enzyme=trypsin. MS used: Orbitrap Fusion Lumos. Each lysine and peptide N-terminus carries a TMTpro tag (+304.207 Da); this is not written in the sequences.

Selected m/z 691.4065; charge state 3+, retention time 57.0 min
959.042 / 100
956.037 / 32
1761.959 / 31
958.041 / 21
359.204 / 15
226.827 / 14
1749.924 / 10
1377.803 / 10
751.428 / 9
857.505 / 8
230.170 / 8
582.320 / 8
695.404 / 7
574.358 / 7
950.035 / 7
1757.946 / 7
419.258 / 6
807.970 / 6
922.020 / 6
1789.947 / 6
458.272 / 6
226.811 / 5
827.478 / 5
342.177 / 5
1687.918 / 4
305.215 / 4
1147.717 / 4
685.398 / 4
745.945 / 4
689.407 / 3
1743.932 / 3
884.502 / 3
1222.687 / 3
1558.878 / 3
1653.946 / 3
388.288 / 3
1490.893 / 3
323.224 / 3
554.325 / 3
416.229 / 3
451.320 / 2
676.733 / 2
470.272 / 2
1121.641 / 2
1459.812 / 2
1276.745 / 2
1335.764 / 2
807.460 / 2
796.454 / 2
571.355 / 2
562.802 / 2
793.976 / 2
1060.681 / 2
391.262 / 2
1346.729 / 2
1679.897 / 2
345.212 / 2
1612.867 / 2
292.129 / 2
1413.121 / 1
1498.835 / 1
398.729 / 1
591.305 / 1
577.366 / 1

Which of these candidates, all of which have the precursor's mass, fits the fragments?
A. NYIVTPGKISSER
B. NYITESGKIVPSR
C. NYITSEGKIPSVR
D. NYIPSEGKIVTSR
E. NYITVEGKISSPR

It is B, NYITESGKIVPSR. The matched b and y ions number 10 for A, 20 for B, 16 for C, 9 for D and 13 for E.

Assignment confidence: confident, 99%
Identified fragments: {"359.204": "y3", "458.272": "y4", "571.355": "y5", "1060.681": "y7", "1147.717": "y8", "574.358": "y8^2", "1276.745": "y9", "1377.803": "y10", "689.407": "y10^2", "1490.893": "y11", "745.945": "y11^2", "1653.946": "y12", "827.478": "y12^2", "419.258": "b1", "582.320": "b2", "695.404": "b3", "796.454": "b4", "751.428": "b8^2", "807.970": "b9^2", "857.505": "b10^2", "342.177": "y3-NH3", "391.262": "a1", "554.325": "a2", "685.398": "precursor-H2O^3", "577.366": "SGK internal", "305.215": "tag ion"}